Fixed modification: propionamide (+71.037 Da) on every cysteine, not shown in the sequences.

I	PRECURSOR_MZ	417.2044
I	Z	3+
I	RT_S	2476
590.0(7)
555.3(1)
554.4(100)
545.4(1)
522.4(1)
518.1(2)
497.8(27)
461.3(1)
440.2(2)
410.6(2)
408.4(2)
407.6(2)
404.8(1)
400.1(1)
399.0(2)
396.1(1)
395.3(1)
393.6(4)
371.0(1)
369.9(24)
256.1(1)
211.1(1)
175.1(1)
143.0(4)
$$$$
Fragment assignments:
554.4,y9++
497.8,y8++
369.9,y9+++
590.0,y10++
393.6,y10+++
143.0,b2+
440.2,y7++
Possible peptides:
* AAIDM[+15.9949]VSHSFR, probability 99%
Modified residues: oxidation on M5 | Precursor mass error: -0.6 ppm | Intensity explained: 87% | Bond coverage: 4 of 10 | Taxon: Clostridioides difficile | Measured neutral mass: 1248.591 Da | Stretches of unproven order: M5-R11

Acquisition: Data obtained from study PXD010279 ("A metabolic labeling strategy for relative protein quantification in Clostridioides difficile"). Derived from Clostridioides difficile 630. Conditions of this sample: strain: 630Δerm; material: cells; extract: cytosolic protein fraction; medium: brain heart infusion (BHI) complex medium; time: late exponential phase; internal standard: 15N-labelled cells grown on 15N-CDCM. The digest was prepared with trypsin. Peptides were fragmented with CID and the spectra were recorded on LTQ Orbitrap Velos. MS2 resolution: low (0.5 m/z tolerance).